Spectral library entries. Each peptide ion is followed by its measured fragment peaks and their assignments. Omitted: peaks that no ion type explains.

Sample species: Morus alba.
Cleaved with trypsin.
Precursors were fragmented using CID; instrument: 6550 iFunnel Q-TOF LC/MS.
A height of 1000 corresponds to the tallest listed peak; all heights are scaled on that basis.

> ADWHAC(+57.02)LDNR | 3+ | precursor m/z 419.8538
86.096 / 623 imm. L/I
110.071 / 381 imm. H
159.078 / 526 a2
187.070 / 1000 b2
289.160 / 439 y2
404.196 / 190 y3
439.170 / 202 internal-DWH
443.202 / 228 y7^2
536.246 / 849 y8^2
593.759 / 560 y9^2
677.303 / 157 y5
748.335 / 207 y6
Assignment confidence: firm, 99%